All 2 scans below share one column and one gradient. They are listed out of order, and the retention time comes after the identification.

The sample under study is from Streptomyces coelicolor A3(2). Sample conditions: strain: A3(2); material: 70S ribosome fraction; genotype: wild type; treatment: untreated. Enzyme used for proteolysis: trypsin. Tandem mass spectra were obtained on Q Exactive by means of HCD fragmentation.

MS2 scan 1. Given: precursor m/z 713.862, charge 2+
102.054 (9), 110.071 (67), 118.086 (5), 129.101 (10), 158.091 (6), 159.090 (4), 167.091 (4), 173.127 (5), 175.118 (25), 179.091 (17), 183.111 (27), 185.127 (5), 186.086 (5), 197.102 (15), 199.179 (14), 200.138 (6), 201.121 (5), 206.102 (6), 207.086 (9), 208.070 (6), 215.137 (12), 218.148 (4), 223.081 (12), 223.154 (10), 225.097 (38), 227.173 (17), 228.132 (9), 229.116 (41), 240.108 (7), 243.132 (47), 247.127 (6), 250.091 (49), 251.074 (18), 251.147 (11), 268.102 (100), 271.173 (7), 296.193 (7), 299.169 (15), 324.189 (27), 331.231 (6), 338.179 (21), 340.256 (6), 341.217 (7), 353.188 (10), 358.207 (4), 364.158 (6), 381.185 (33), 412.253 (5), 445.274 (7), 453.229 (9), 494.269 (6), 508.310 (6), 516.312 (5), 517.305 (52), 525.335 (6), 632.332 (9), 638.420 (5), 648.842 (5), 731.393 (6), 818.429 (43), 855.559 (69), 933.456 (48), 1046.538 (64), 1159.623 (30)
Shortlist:
1) [+43.0058]-SHLLDSVDAASLR | high
Ions assigned: imm(H) = 110.071, y1-NH3 = 158.091, int SL-CO = 173.127, y1 = 175.118, int SL-H2O = 183.111, int LL-CO = 199.179, int SL = 201.121, int HL-CO = 223.154, int LL = 227.173, int LD = 229.116, a2 = 240.108, b2-H2O = 250.091, int HL = 251.147, b2 = 268.102, y2-NH3 = 271.173, a3 = 353.188, y3-NH3 = 358.207, b3 = 381.185, b4 = 494.269, y5 = 517.305, y6 = 632.332, y12 2+ = 648.842, y7 = 731.393, y8 = 818.429, y9 = 933.456, y10 = 1046.538, y11 = 1159.623
RT (min): 58.9

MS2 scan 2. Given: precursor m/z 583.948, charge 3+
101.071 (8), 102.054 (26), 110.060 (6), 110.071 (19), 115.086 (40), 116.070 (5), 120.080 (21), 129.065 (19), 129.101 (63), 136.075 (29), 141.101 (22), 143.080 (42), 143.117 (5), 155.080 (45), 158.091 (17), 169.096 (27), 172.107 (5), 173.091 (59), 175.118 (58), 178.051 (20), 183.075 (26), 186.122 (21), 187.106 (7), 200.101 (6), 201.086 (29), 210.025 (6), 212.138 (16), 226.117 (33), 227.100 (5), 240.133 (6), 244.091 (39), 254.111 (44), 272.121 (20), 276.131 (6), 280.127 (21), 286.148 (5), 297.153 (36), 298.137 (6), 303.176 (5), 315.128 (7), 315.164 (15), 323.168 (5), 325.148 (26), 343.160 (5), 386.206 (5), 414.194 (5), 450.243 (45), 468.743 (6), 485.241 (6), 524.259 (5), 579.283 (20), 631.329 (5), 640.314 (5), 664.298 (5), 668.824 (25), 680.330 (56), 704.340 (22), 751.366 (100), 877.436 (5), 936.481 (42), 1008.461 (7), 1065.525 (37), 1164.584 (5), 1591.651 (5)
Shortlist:
1) EAAAAGDVEK[+57.0215]ATEFQR | high
Ions assigned: imm(Q) = 101.071, a1 = 102.054, int AA-CO = 115.086, imm(F) = 120.080, int AG = 129.065, int AA = 143.080, y1-NH3 = 158.091, a2 = 173.091, y1 = 175.118, b2-H2O = 183.075, int AAG = 200.101, b2 = 201.086, int AGD = 244.091, b3-H2O = 254.111, b3 = 272.121, int FQ = 276.131, y2-NH3 = 286.148, y2 = 303.176, int AAGD = 315.128, a4 = 315.164, b4-H2O = 325.148, b4 = 343.160, b5 = 414.194, y3 = 450.243, y7 2+ = 468.743, y8-H2O 2+ = 524.259, y4 = 579.283, y10 2+ = 640.314, y11 2+ = 668.824, y5 = 680.330, y12 2+ = 704.340, y6 = 751.366, y7 = 936.481, y8 = 1065.525, y9 = 1164.584
RT (min): 27.6